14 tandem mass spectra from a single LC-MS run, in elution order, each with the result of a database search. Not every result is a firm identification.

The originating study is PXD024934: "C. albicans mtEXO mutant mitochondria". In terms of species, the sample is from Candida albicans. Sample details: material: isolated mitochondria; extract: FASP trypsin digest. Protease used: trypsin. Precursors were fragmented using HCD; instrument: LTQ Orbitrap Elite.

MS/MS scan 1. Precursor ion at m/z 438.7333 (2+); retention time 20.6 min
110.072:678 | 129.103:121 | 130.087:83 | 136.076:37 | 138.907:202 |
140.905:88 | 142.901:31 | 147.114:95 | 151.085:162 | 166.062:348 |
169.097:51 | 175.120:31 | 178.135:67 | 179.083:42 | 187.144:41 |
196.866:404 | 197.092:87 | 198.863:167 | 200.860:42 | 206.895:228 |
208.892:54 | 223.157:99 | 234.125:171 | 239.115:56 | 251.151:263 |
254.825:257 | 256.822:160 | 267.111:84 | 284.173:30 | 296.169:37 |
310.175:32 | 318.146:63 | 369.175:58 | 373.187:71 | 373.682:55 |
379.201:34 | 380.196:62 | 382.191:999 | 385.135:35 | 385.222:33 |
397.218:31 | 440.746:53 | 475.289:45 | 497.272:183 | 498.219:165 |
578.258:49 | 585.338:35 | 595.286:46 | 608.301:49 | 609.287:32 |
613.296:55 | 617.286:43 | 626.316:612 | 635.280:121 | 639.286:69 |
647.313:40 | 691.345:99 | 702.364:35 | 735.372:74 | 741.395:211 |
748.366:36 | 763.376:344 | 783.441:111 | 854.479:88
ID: no peptide assigned

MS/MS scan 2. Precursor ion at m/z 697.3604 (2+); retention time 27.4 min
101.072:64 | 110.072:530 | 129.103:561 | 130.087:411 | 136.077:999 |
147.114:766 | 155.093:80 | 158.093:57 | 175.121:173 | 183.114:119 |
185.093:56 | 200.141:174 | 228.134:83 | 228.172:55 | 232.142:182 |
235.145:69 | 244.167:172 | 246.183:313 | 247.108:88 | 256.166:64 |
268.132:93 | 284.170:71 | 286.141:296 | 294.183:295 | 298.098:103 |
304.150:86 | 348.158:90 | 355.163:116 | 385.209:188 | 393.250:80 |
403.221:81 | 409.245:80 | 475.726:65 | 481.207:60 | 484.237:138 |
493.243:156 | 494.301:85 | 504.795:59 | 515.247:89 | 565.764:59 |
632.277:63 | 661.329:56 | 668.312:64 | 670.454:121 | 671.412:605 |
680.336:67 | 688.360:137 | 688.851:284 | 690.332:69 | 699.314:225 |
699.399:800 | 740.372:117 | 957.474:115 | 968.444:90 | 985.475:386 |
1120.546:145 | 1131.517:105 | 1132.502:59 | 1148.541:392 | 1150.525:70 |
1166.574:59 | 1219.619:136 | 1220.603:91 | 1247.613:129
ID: QVGSRPDSSAYVK
Confidence in the match: moderate
Matched peaks: [(147.114, "y1"), (246.183, "y2"), (409.245, "y3"), (1166.574, "y11"), (228.134, "b2"), (740.372, "b7"), (985.475, "b10"), (493.243, "b10++"), (1148.541, "b11"), (1247.613, "b12"), (129.103, "y1-H2O"), (130.087, "y1-NH3"), (228.172, "y2-H2O"), (268.132, "b3-NH3"), (355.163, "b4-NH3"), (968.444, "b10-NH3"), (484.237, "b10-H2O++"), (1131.517, "b11-NH3"), (565.764, "b11-H2O++"), (101.072, "a1"), (200.141, "a2"), (1120.546, "a11"), (1219.619, "a12"), (688.360, "p-H2O++"), (688.851, "p-NH3++"), (136.077, "imm. Y")]

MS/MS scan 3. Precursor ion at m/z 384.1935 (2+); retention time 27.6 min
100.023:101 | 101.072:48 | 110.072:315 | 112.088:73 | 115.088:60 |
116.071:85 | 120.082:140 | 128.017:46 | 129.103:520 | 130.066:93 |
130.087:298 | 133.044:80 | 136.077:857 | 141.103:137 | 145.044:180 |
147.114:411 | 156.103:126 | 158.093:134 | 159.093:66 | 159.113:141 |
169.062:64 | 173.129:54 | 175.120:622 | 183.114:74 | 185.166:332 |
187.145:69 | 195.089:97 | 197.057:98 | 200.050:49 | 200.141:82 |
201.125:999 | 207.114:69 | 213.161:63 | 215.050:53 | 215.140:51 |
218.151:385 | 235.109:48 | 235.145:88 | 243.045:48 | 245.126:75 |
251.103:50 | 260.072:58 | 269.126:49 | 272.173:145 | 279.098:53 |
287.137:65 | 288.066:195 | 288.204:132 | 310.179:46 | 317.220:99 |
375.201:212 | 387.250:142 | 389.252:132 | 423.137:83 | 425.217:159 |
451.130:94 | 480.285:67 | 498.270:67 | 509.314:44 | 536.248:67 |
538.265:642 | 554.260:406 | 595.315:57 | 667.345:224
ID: NGDYLGK with an M+1 precursor
Confidence in the match: moderate
Matched peaks: [(147.114, "y1"), (317.220, "y3"), (480.285, "y4"), (595.315, "y5"), (129.103, "y1-H2O"), (130.087, "y1-NH3"), (136.077, "imm. Y")]

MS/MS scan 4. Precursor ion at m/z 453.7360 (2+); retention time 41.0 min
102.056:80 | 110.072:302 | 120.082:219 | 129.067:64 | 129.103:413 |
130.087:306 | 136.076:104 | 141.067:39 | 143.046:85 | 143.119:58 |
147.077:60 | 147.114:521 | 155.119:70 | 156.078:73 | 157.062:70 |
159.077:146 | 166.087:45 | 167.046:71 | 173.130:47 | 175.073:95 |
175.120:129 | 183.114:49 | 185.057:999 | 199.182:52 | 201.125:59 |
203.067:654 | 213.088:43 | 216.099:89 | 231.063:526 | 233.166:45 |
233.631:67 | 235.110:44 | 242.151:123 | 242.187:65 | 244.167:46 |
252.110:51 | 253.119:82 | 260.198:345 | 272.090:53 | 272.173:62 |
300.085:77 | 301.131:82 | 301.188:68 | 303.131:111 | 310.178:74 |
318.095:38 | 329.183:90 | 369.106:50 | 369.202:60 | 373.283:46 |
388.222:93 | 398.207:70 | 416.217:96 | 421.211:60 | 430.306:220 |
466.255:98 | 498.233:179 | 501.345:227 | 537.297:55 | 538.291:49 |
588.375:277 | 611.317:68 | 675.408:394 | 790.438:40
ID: DDSSAGLLK with an M+1 precursor
Confidence in the match: very strong
Matched peaks: [(147.114, "y1"), (260.198, "y2"), (373.283, "y3"), (430.306, "y4"), (501.345, "y5"), (588.375, "y6"), (675.408, "y7"), (790.438, "y8"), (231.063, "b2"), (318.095, "b3"), (129.103, "y1-H2O"), (130.087, "y1-NH3"), (242.187, "y2-H2O"), (300.085, "b3-H2O"), (203.067, "a2"), (129.067, "AG internal"), (141.067, "SA-H2O internal"), (147.077, "SS-CO internal"), (157.062, "SS-H2O internal"), (159.077, "SA internal"), (175.073, "SS internal"), (216.099, "SAG internal"), (242.151, "AGL internal"), (303.131, "SSAG internal"), (329.183, "SAGL internal")]

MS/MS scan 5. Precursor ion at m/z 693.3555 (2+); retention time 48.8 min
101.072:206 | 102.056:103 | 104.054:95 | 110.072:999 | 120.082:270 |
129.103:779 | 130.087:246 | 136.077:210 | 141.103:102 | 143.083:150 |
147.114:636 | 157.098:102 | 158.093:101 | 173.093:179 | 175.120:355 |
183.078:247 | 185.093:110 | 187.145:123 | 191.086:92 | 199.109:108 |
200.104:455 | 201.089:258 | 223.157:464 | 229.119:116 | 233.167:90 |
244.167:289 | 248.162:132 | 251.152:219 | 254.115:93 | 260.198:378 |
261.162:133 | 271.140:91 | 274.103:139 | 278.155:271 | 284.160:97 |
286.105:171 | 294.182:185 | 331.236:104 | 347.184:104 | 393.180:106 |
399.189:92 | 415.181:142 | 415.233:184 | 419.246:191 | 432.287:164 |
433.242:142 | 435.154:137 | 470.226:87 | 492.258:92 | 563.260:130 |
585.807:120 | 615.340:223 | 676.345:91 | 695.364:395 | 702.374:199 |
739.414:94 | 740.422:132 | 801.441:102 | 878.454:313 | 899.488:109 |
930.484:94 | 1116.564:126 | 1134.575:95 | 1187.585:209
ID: no reliable match

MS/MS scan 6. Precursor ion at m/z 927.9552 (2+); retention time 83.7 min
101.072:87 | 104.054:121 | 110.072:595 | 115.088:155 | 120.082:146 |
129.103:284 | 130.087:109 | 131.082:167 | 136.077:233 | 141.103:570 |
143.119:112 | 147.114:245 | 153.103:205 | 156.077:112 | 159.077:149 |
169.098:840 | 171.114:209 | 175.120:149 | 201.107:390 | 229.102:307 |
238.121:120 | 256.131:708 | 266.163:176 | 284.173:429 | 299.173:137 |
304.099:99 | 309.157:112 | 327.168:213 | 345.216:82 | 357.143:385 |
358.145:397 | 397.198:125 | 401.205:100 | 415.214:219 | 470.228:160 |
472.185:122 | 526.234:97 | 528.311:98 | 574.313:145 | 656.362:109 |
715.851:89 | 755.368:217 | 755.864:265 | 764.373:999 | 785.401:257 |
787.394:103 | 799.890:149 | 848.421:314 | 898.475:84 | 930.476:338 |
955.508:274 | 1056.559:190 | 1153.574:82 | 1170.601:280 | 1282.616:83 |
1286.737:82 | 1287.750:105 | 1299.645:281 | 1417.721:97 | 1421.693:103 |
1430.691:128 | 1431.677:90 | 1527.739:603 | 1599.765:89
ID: SAPAPMENTGIEQLMHK with an M+1 precursor
Confidence in the match: very strong
Matched peaks: [(147.114, "y1"), (284.173, "y2"), (415.214, "y3"), (656.362, "y5"), (785.401, "y6"), (955.508, "y8"), (1056.559, "y9"), (1170.601, "y10"), (1299.645, "y11"), (1430.691, "y12"), (715.851, "y12++"), (1527.739, "y13"), (764.373, "y13++"), (799.890, "y14++"), (848.421, "y15++"), (159.077, "b2"), (256.131, "b3"), (327.168, "b4"), (129.103, "y1-H2O"), (130.087, "y1-NH3"), (266.163, "y2-H2O"), (1153.574, "y10-NH3"), (1282.616, "y11-NH3"), (755.368, "y13-H2O++"), (755.864, "y13-NH3++"), (238.121, "b3-H2O"), (309.157, "b4-H2O"), (1421.693, "b14-H2O"), (131.082, "a2"), (299.173, "a4"), (141.103, "AP-CO internal"), (143.119, "GI-CO internal"), (169.098, "AP internal"), (171.114, "GI internal"), (201.107, "PM-CO internal"), (229.102, "PM internal"), (358.145, "PME internal"), (401.205, "TGIE internal"), (472.185, "PMEN internal"), (526.234, "PAPME internal"), (101.072, "imm. Q"), (104.054, "imm. M"), (110.072, "imm. H")]

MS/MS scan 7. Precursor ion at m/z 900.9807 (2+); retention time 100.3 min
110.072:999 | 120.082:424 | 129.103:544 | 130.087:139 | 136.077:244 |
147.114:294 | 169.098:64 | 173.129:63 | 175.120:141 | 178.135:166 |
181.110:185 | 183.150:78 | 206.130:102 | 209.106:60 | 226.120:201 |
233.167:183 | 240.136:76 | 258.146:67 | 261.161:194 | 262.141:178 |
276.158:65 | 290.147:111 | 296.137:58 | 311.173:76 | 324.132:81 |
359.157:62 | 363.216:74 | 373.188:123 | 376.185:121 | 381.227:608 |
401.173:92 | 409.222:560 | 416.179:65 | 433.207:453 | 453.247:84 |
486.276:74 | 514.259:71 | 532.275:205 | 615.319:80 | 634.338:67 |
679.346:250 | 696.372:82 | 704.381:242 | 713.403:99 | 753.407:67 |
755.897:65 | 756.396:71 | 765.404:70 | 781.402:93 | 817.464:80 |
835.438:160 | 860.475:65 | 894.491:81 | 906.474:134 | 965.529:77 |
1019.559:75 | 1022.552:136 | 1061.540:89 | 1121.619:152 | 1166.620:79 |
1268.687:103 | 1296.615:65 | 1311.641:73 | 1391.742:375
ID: LSAHPQFLAGVFVGNDK with an M+1 precursor
Confidence in the match: very strong
Matched peaks: [(147.114, "y1"), (262.141, "y2"), (376.185, "y3"), (433.207, "y4"), (532.275, "y5"), (679.346, "y6"), (835.438, "y8"), (906.474, "y9"), (1019.559, "y10"), (1166.620, "y11"), (1391.742, "y13"), (696.372, "y13++"), (409.222, "b4"), (634.338, "b6"), (781.402, "b7"), (894.491, "b8"), (965.529, "b9"), (1022.552, "b10"), (1121.619, "b11"), (1268.687, "b12"), (129.103, "y1-H2O"), (130.087, "y1-NH3"), (359.157, "y3-NH3"), (416.179, "y4-NH3"), (755.897, "y14-H2O++"), (756.396, "y14-NH3++"), (704.381, "b14-NH3++"), (173.129, "a2"), (381.227, "a4"), (753.407, "a7"), (181.110, "AH-CO internal"), (209.106, "AH internal"), (226.120, "PQ internal"), (233.167, "FL-CO internal"), (261.161, "FL internal"), (296.137, "SAH internal"), (373.188, "PQF internal"), (486.276, "PQFL internal"), (110.072, "imm. H"), (120.082, "imm. F")]

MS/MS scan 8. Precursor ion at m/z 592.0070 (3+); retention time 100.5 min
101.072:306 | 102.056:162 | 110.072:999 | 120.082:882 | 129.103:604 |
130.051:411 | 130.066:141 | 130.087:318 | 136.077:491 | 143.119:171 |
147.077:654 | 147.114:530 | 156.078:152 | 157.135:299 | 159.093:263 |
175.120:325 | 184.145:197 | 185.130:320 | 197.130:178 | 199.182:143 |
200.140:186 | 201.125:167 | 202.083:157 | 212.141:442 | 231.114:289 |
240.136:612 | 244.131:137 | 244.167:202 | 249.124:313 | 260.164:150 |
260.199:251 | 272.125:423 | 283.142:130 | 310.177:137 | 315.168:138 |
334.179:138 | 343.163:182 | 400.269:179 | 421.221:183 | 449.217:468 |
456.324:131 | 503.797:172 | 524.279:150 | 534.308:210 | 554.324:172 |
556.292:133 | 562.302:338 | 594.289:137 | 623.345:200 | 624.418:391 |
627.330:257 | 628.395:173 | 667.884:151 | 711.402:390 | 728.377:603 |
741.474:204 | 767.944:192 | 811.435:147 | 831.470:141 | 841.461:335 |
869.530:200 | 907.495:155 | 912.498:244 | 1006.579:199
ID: GLVVANDNNLTLALAFK with an M+1 precursor
Confidence in the match: weak
Matched peaks: [(147.114, "y1"), (554.324, "b6"), (129.103, "y1-H2O"), (130.087, "y1-NH3"), (143.119, "a2"), (120.082, "imm. F")]

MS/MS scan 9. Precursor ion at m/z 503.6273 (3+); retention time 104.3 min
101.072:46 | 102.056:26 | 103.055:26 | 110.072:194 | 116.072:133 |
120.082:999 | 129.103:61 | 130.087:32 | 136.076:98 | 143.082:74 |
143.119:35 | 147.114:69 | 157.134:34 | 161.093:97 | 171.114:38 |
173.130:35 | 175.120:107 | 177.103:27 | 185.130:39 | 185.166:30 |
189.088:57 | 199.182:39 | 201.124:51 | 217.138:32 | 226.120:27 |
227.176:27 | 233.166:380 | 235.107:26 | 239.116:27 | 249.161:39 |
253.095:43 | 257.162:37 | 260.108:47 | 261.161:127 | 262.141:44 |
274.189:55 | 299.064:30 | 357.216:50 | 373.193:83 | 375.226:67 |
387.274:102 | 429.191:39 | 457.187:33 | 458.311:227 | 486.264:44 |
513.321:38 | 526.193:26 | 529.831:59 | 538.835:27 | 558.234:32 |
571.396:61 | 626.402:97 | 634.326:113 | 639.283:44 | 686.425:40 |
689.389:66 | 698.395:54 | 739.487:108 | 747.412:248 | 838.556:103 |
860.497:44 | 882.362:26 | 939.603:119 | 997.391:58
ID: LGFDHTVILRPGAL
Confidence in the match: very strong
Matched peaks: [(357.216, "y4"), (513.321, "y5"), (257.162, "y5++"), (626.402, "y6"), (739.487, "y7"), (838.556, "y8"), (939.603, "y9"), (538.835, "y10++"), (698.395, "y13++"), (171.114, "b2"), (689.389, "b13++"), (185.130, "y2-H2O"), (529.831, "y10-H2O++"), (143.119, "a2"), (226.120, "PGA internal"), (457.187, "GFDH internal"), (110.072, "imm. H"), (120.082, "imm. F")]

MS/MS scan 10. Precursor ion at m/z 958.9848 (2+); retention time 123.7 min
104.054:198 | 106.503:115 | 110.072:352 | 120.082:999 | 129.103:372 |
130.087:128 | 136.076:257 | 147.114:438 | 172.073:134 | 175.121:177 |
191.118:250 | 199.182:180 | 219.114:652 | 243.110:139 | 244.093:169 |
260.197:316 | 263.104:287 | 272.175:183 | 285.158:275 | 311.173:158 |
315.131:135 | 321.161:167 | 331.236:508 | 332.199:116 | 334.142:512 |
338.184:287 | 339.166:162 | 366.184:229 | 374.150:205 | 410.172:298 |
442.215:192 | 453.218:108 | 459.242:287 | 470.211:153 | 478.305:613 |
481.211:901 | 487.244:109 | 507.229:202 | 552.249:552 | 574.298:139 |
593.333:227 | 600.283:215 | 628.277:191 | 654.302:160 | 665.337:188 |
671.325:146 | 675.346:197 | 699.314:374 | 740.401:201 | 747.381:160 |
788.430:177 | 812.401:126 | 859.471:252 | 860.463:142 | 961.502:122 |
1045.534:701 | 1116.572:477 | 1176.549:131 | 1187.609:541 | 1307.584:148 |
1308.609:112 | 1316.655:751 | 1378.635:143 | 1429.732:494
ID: MANGLIEAAGEALTSTNPR with an M+1 precursor
Confidence in the match: very strong
Matched peaks: [(175.121, "y1"), (272.175, "y2"), (574.298, "y5"), (675.346, "y6"), (788.430, "y7"), (859.471, "y8"), (1045.534, "y10"), (1116.572, "y11"), (1187.609, "y12"), (1316.655, "y13"), (1429.732, "y14"), (374.150, "b4"), (470.211, "b5-NH3"), (243.110, "ANG internal"), (285.158, "NGL internal"), (104.054, "imm. M")]

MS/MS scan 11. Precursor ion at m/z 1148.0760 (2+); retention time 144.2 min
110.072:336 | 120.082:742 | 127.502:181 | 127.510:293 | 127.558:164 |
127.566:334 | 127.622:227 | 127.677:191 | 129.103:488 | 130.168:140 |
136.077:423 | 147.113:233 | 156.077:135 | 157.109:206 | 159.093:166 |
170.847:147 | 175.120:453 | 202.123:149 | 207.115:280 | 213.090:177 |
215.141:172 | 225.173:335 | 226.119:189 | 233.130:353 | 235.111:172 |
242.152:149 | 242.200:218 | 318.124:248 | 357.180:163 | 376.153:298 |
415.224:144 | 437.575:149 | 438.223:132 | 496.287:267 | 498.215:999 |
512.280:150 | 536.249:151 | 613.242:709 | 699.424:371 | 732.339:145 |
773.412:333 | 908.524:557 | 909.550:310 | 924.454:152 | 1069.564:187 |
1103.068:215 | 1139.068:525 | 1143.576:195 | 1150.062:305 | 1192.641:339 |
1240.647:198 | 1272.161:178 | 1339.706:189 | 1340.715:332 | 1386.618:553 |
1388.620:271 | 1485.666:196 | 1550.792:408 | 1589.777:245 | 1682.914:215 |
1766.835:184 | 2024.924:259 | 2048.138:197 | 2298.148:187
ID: RLPELIADAFQAQLDDYC[Carbamidomethyl]R with an M+1 precursor
Confidence in the match: strong
Matched peaks: [(175.120, "y1"), (498.215, "y3"), (613.242, "y4"), (1386.618, "y11"), (496.287, "b4"), (908.524, "b8"), (157.109, "y1-H2O"), (318.124, "y2-NH3"), (242.200, "a2"), (357.180, "QLD internal"), (120.082, "imm. F"), (136.077, "imm. Y")]

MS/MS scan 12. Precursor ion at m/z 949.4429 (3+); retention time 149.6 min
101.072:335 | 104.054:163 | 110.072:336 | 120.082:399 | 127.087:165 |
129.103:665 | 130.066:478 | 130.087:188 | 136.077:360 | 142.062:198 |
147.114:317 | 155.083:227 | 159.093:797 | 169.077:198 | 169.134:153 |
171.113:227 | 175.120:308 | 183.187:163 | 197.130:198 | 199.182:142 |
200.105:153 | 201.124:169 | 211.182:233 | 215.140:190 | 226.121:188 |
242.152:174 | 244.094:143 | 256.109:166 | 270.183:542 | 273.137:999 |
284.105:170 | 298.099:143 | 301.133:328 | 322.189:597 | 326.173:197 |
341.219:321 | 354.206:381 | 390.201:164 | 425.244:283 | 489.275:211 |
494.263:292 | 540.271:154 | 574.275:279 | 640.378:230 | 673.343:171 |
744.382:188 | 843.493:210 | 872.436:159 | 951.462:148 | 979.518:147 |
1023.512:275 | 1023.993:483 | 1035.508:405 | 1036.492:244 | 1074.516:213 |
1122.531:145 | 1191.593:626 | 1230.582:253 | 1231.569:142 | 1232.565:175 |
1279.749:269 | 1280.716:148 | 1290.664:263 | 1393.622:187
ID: NWGNDVDQGLEQ[Deamidated]AQVGVYQAVHDFR
Confidence in the match: very weak
Next best: NWGNDVDQ[Deamidated]GLEQAQVGVYQAVHDFR (very weak); NWGNDVDQGLEQAQ[Deamidated]VGVYQAVHDFR (very weak); NWGN[Deamidated]DVDQGLEQAQVGVYQAVHDFR (very weak)
Same sequence; the site is what is uncertain.
Matched peaks, assuming the first: [(175.120, "y1"), (322.189, "y2"), (574.275, "y4"), (673.343, "y5"), (744.382, "y6"), (872.436, "y7"), (1035.508, "y8"), (1191.593, "y10"), (1290.664, "y11"), (1023.512, "y18++"), (301.133, "b2"), (284.105, "b2-NH3"), (273.137, "a2"), (101.072, "imm. Q"), (110.072, "imm. H"), (120.082, "imm. F"), (136.077, "imm. Y"), (159.093, "imm. W")]

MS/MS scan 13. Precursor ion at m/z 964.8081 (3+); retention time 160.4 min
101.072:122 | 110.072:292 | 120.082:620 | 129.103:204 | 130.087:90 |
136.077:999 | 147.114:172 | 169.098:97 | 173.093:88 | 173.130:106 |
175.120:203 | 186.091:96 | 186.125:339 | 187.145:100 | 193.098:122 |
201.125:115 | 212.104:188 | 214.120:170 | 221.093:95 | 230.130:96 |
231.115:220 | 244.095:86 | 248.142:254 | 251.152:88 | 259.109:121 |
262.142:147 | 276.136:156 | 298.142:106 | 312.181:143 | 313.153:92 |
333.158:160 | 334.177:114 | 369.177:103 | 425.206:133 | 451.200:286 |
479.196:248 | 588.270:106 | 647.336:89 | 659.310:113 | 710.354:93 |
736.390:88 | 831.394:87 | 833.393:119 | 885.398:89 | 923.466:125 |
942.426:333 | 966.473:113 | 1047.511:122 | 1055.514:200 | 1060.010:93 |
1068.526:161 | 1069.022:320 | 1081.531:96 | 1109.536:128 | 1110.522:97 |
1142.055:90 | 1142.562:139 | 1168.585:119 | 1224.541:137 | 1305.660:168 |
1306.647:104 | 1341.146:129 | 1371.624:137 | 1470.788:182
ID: QFGYLFPNTEFEIHLIGPEAYYDK with an M+1 precursor
Confidence in the match: moderate
Next best: QFGYLFPN[Deamidated]TEFEIHLIGPEAYYDK (very weak)
The extra dalton could be deamidation or an isotope peak.
Matched peaks, assuming the first: [(147.114, "y1"), (262.142, "y2"), (425.206, "y3"), (588.270, "y4"), (659.310, "y5"), (885.398, "y7"), (942.426, "y8"), (1055.514, "y9"), (1168.585, "y10"), (1305.660, "y11"), (1142.055, "y19++"), (276.136, "b2"), (333.158, "b3"), (1068.526, "b9"), (129.103, "y1-H2O"), (130.087, "y1-NH3"), (1060.010, "y18-NH3++"), (259.109, "b2-NH3"), (479.196, "b4-NH3"), (1306.647, "b22-H2O++"), (101.072, "a1"), (248.142, "a2"), (193.098, "GY-CO internal"), (212.104, "PN internal"), (221.093, "GY internal"), (251.152, "IH internal"), (298.142, "PEA internal"), (313.153, "PNT internal"), (334.177, "GYL internal"), (110.072, "imm. H"), (120.082, "imm. F"), (136.077, "imm. Y"), (1142.562, "y19++ M+1")]

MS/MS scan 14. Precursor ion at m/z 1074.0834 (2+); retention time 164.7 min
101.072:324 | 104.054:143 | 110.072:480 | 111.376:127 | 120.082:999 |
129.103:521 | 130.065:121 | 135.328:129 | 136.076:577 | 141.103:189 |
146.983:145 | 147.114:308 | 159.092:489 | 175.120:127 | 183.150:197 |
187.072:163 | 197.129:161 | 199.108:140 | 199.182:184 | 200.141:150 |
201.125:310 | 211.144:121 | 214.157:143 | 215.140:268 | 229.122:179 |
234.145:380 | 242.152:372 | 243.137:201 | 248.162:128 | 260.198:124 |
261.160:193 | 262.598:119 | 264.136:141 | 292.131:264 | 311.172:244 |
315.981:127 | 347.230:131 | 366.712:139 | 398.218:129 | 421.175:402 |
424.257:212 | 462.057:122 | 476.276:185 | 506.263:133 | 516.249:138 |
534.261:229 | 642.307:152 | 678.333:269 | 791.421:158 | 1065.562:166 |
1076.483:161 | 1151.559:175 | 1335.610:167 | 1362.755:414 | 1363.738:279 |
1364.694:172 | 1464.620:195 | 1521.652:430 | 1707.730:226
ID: QYEIIHPIAETLIDYLSK with an M+1 precursor
Confidence in the match: strong
Matched peaks: [(147.114, "y1"), (234.145, "y2"), (347.230, "y3"), (1362.755, "y12"), (292.131, "b2"), (421.175, "b3"), (534.261, "b4"), (1065.562, "b9"), (129.103, "y1-H2O"), (516.249, "b4-H2O"), (101.072, "a1"), (264.136, "a2"), (506.263, "a4"), (110.072, "imm. H"), (136.076, "imm. Y")]